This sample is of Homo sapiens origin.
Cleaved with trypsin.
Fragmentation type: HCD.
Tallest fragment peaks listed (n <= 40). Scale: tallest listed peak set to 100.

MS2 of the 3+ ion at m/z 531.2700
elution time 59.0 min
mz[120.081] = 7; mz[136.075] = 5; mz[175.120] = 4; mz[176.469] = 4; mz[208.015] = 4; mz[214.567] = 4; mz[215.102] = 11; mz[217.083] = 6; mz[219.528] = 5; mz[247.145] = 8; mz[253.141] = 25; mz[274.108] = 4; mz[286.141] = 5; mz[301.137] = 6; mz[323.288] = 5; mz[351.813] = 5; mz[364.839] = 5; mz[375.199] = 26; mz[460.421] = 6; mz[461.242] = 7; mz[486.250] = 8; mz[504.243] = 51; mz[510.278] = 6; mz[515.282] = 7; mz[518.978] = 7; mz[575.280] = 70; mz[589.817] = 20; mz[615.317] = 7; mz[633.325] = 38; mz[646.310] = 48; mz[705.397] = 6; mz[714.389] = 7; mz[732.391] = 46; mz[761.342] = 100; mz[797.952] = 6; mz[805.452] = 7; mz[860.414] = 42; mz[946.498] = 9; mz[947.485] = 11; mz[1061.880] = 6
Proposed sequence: TDGLVFVVDAAEAER
Confidence in the match: 99%
PTMs: none; Calculated monoisotopic mass: 1590.7890 Da; Source protein: ADP-ribosylation factor-like protein 4D (ARL4D, P49703); Position in protein: 94-108; Taxon: Homo sapiens; Observed mass: 1590.788 Da; Stretches of unproven order: T1-D2, L4-V5, A13-E14
Fragment annotation: 175.12 y1, 375.20 y3, 504.24 y4, 575.28 y5, 646.31 y6, 761.34 y7, 860.41 y8, 217.08 b2, 274.11 b3, 486.25 b5, 633.33 b6, 732.39 b7, 946.50 b9, 615.32 b6-H2O, 714.39 b7-H2O, 215.10 int VD, 247.15 int VF, 286.14 int DGL, 461.24 int FVVD, 120.08 imm F